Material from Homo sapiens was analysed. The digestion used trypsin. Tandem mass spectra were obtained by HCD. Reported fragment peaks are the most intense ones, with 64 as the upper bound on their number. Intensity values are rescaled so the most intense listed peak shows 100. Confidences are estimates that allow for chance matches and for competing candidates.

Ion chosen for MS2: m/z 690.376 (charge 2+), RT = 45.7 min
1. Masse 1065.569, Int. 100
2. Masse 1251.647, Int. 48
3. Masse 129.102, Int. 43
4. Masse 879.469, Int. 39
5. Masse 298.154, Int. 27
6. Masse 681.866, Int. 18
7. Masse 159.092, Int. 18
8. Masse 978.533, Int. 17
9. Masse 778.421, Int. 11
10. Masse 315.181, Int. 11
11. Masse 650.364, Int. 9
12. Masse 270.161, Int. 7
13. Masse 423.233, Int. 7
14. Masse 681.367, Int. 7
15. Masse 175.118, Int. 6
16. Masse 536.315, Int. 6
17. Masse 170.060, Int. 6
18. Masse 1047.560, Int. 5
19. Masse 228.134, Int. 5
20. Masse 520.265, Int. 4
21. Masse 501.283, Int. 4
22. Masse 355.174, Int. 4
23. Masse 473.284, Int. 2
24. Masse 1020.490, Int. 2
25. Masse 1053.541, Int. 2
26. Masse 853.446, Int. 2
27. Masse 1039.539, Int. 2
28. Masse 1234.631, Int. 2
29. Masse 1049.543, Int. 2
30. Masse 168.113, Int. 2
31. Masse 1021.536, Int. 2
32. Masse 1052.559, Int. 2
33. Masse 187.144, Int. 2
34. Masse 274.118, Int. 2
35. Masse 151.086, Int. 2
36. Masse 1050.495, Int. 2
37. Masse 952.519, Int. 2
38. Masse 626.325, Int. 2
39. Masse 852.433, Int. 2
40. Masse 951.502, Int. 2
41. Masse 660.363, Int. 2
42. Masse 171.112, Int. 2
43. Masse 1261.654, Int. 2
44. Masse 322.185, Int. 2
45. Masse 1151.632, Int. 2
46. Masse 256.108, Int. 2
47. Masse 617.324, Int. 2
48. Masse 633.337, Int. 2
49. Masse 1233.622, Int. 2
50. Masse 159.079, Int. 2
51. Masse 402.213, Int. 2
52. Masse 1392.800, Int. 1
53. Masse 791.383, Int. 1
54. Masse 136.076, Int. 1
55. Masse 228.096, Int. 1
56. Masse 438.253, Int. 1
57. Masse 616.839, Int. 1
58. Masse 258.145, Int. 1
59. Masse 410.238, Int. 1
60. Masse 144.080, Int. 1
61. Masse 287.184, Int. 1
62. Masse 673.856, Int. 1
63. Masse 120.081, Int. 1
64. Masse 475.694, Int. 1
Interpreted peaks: 175.118 y1, 322.185 y2, 423.233 y3, 536.315 y4, 650.364 y5, 778.421 y6, 879.469 y7, 978.533 y8, 1065.569 y9, 1251.647 y10, 626.325 y10(2+), 315.181 b2, 402.213 b3, 501.283 b4, 633.337 y5-17, 1047.560 y9-18, 1233.622 y10-18, 1234.631 y10-17, 617.324 y10-18(2+), 298.154 b2-17, 287.184 a2, 473.284 a4, 681.367 precursor-18(2+), 681.866 precursor-17(2+), 228.134 int NL, 256.108 int WS-18, 274.118 int WS, 120.081 Imm-F, 159.092 Imm-W
Peptide candidates:
1. KWSVTQNLTFR, 99%
Modifications: none; Formula: C63H98N18O17; Theoretical neutral mass: 1378.7357 Da; Intensity explained: 75%; Cleavages seen: 10 of 10; From protein: PI-PLC X domain-containing protein 2 (PLCXD2, Q0VAA5); Taxon: Homo sapiens; Neutral mass: 1378.737 Da; Order not fixed by the main ion series: none